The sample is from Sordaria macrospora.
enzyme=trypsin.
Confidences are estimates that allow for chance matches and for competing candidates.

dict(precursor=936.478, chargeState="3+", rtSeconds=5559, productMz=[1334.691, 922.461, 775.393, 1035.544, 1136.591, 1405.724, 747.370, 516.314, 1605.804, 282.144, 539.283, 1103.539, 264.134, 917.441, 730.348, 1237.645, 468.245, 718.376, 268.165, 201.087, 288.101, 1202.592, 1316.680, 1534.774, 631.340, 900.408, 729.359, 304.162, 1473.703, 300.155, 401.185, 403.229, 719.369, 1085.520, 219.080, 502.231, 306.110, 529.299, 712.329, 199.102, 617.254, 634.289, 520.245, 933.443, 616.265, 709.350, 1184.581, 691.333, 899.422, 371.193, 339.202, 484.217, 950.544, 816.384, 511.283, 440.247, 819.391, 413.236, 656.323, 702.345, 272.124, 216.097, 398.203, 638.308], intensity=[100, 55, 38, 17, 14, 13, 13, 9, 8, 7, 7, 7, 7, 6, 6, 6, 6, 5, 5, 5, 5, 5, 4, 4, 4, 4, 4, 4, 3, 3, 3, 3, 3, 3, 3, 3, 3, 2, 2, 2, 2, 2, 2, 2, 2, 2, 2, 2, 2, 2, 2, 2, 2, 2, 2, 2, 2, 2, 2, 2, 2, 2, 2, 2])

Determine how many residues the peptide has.
A total of 27 residues.

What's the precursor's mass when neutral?
The m/z less the proton mass (1.00728), all multiplied by 3, is 2806.412 Da.

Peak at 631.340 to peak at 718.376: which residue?
The gap amounts to 87.036; the matching residue is serine (S) at residue mass 87.032.

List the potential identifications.
1) SMSLTNISTPAVAEAPTTLFGSDLVER (0.99)

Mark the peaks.
201.09 [int AE], 216.10 [int TN], 219.08 [b_2], 268.17 [int PAV], 272.12 [int AEA], 282.14 [int VAE-18], 288.10 [b_3-18], 300.16 [int VAE], 304.16 [y_2], 306.11 [b_3], 339.20 [int PAVA], 371.19 [int AVAE], 401.19 [b_4-18], 403.23 [y_3], 413.24 [int PTTL], 468.25 [int PAVAE], 502.23 [b_5-18], 516.31 [y_4], 520.25 [b_5], 539.28 [int PAVAEA], 617.25 [b_6-17], 631.34 [y_5], 634.29 [b_6], 718.38 [y_6], 719.37 [a_7], 729.36 [b_7-18], 730.35 [b_7-17], 747.37 [b_7], 775.39 [y_7], 816.38 [b_8-18], 917.44 [b_9-18], 922.46 [y_8], 1035.54 [y_9], 1085.52 [b_11-18], 1103.54 [b_11], 1136.59 [y_10], 1237.65 [y_11], 1316.68 [y_12-18], 1334.69 [y_12], 1405.72 [y_13], 1534.77 [y_14], 1605.80 [y_15]